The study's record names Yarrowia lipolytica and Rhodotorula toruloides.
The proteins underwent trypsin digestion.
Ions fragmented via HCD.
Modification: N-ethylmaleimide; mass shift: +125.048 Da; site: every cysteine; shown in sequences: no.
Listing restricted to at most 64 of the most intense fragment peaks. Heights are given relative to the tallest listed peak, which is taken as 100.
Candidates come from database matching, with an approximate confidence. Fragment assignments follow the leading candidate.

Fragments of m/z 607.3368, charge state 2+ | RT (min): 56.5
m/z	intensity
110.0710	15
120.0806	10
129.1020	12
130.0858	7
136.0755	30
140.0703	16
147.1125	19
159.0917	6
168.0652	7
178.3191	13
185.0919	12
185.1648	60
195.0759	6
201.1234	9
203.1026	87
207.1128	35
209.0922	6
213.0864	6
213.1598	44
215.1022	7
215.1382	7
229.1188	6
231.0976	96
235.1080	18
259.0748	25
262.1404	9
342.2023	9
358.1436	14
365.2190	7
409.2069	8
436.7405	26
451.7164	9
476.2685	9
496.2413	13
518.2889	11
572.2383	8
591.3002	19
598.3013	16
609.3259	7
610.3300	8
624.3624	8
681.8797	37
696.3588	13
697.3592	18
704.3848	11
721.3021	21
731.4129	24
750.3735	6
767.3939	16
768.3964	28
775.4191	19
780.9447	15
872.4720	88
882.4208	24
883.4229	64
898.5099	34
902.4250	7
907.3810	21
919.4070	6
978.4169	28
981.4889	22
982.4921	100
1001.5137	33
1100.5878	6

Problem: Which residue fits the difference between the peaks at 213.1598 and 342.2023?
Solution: Delta = 129.0425; match: glutamate (E) (residue mass 129.0426).

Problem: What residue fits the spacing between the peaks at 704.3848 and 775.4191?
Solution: The observed gap, 71.0343, agrees with the residue mass of alanine (A), 71.0371.

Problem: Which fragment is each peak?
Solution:
ion	m/z
y1-18	129.1020
y1-17	130.0858
y1	147.1125
a2	185.1648
b2	213.1598
b3	342.2023
y8^2	436.7405
y4	476.2685
y5	591.3002
y6	704.3848
y7	775.4191
y8	872.4720
y9	1001.5137
y10	1100.5878

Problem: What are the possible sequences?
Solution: LVEPALDDTLK [99%]

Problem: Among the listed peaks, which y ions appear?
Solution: y1, y4, y5, y6, y7, y8, y9 and y10.

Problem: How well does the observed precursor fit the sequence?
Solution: Expected m/z 607.3374; deviation -0.9 ppm.

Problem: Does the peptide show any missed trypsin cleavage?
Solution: None.

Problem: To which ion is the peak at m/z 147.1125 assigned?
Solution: For m/z 147.1125, the assignment is y1: the last residue (K), charge 1+.